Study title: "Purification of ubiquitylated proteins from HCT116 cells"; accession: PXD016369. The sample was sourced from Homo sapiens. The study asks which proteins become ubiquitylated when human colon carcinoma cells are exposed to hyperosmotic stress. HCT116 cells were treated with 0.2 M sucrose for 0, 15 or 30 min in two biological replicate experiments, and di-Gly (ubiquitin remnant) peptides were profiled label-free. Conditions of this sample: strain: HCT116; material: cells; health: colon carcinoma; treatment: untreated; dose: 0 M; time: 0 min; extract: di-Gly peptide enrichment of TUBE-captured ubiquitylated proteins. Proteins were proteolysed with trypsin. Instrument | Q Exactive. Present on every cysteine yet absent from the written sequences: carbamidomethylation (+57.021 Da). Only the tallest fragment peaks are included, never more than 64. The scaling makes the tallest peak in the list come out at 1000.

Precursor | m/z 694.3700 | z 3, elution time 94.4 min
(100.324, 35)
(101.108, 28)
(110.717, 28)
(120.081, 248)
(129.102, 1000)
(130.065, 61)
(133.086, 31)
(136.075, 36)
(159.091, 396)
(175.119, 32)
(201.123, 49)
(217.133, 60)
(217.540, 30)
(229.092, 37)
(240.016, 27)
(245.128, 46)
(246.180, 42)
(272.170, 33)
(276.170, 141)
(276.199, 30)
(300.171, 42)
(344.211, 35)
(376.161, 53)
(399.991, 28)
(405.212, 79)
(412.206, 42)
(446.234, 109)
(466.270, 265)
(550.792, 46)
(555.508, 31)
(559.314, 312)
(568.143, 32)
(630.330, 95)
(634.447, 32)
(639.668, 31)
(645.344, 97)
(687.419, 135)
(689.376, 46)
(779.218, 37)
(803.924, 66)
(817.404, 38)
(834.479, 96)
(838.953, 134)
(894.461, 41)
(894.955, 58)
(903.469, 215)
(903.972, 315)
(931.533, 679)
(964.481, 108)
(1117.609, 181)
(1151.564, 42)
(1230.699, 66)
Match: FKEANNFLWPFKLSSPR (secure, 99%)
Mods: none; Monoisotopic mass: 2080.0894 Da; Intensity explained: 70%; Source protein: Large ribosomal subunit protein uL30 (RPL7, P18124); Taxon: Homo sapiens; Observed mass: 2080.088 Da
Identified fragments: 101.108 [imm. K]; 120.081 [imm. F]; 159.091 [imm. W]; 175.119 [y(1)]; 201.123 [int(LS)]; 217.133 [int(PF-CO)]; 229.092 [int(NN)]; 245.128 [int(PF)]; 272.170 [y(2)]; 276.170 [b(2)]; 300.171 [int(LW)]; 344.211 [y(6)(2+)]; 376.161 [int(NNF)]; 405.212 [b(3)]; 446.234 [y(4)]; 466.270 [y(8)(2+)]; 550.792 [y(9)-NH3(2+)]; 559.314 [y(5)]; 645.344 [y(16)(3+)]; 687.419 [y(6)]; 689.376 [y(11)(2+)]; 834.479 [y(7)]; 838.953 [y(14)(2+)]; 894.461 [y(15)-H2O(2+)]; 894.955 [y(15)-NH3(2+)]; 903.469 [y(15)(2+)]; 903.972 [y(15)(2+) iso1]; 931.533 [y(8)]; 964.481 [b(8)]; 1117.609 [y(9)]; 1230.699 [y(10)]